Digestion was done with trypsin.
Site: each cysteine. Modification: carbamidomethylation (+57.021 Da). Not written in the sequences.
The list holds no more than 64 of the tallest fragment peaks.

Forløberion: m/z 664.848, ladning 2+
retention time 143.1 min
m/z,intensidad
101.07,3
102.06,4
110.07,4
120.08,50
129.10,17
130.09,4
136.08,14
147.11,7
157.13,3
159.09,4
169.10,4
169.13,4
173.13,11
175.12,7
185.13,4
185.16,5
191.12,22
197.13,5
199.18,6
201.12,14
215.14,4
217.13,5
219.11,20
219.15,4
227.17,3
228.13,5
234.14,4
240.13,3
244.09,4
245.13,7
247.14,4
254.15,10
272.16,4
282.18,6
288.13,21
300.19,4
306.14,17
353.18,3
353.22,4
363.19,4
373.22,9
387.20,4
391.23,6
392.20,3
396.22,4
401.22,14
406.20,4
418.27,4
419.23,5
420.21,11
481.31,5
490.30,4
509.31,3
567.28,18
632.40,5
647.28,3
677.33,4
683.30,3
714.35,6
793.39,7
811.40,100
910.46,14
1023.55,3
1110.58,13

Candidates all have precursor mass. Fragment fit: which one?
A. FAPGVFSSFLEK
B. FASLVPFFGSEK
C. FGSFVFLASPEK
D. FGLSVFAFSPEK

Choose B, FASLVPFFGSEK. Matched b and y ions per candidate: 4 for A, 13 for B, 2 for C and 1 for D.

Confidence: high
Explained peaks: {"Imm-E": 102.06, "Imm-F": 120.08, "y1-H2O": 129.10, "y1-NH3": 130.09, "y1": 147.11, "int(VP-CO)": 169.13, "int(SL-CO)": 173.13, "a2": 191.12, "int(VP)": 197.13, "int(SL)": 201.12, "int(PF-CO)": 217.13, "b2": 219.11, "int(PF)": 245.13, "int(ASL-H2O)": 254.15, "int(ASL)": 272.16, "int(SLV-H2O)": 282.18, "b3-H2O": 288.13, "int(SLV)": 300.19, "b3": 306.14, "y3": 363.19, "a4": 391.23, "int(PFF)": 392.20, "b4-H2O": 401.22, "y7++": 406.20, "b4": 419.23, "y4": 420.21, "y5": 567.28, "y6": 714.35, "y7-H2O": 793.39, "y7": 811.40, "y8": 910.46, "y9": 1023.55, "y10": 1110.58}